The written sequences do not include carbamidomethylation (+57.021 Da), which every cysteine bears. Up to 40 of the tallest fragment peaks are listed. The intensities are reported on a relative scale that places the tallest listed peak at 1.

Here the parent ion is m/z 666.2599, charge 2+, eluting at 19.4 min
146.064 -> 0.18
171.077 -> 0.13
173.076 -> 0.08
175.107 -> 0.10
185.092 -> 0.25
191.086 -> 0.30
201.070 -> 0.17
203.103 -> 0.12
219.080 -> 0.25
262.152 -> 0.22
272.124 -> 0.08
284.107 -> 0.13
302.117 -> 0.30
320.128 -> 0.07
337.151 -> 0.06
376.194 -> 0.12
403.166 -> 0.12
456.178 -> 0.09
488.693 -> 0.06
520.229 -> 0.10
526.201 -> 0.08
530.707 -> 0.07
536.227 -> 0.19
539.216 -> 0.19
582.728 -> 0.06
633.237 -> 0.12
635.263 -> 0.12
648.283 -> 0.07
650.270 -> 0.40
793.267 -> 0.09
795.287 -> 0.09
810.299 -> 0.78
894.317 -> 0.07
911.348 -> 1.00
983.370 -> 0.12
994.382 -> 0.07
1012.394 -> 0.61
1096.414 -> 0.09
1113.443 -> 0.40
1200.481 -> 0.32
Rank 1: MSTTTCNCNSR - 0.99
Modifications: only the fixed ones | Formula: C47H82N18O21S3 | Precursor mass error: -0.9 ppm | Matched intensity: 79% | Backbone bonds with an ion: 9 of 10 | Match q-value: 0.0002 | Order not fixed by the main ion series: S10-R11
Fragment assignments: 175.107 -> internal TT-CO; 185.092 -> internal TT-H2O; 191.086 -> a_2; 201.070 -> b_2-H2O; 203.103 -> internal TT; 219.080 -> b_2; 262.152 -> y_2; 302.117 -> b_3-H2O; 320.128 -> b_3; 376.194 -> y_3; 403.166 -> b_4-H2O; 456.178 -> y_7++; 536.227 -> y_4; 633.237 -> y_5-NH3; 650.270 -> y_5; 793.267 -> y_6-NH3; 810.299 -> y_6; 894.317 -> y_7-NH3; 911.348 -> y_7; 994.382 -> y_8-H2O; 1012.394 -> y_8; 1096.414 -> y_9-NH3; 1113.443 -> y_9; 1200.481 -> y_10

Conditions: This sample is of Bombyx mori origin. The sample: material: whole animal; time: egg, freshly laid (white); stage: egg. The digesting enzyme was trypsin. MS2 spectra: HCD, acquired on Orbitrap Exploris 480.